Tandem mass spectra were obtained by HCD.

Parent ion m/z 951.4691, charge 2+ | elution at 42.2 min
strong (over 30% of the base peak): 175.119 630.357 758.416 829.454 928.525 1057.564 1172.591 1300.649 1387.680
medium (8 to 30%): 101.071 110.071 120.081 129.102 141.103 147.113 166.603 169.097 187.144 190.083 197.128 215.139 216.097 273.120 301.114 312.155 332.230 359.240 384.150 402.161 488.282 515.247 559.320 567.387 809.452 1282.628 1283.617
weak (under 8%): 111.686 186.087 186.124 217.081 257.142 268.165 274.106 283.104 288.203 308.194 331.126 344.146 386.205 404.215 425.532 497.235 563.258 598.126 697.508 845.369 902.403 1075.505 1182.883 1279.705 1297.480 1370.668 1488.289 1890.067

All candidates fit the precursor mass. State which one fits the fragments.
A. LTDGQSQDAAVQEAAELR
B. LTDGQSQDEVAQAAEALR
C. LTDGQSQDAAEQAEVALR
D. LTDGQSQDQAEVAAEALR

The answer is B.

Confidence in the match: 0.99
Fragment ions:
m/z 829.454: y8
m/z 1387.680: y13
m/z 1172.591: y11
m/z 1057.564: y10
m/z 928.525: y9
m/z 630.357: y6
m/z 175.119: y1
m/z 1300.649: y12
m/z 758.416: y7
m/z 559.320: y5
m/z 359.240: y3
m/z 187.144: a2
m/z 488.282: y4
m/z 215.139: b2
m/z 312.155: b3-H2O
m/z 216.097: internal-QS
m/z 515.247: b5
m/z 1283.617: y12-NH3
m/z 402.161: internal-TDGQ
m/z 301.114: internal-DGQ
m/z 101.071: Q immonium
m/z 273.120: internal-GQS
m/z 197.128: b2-H2O
m/z 1282.628: y12-H2O
m/z 217.081: internal-TD
m/z 186.087: internal-GQ
m/z 344.146: internal-DEV
m/z 288.203: y2
m/z 845.369: b8
m/z 497.235: b5-H2O
m/z 331.126: internal-SQD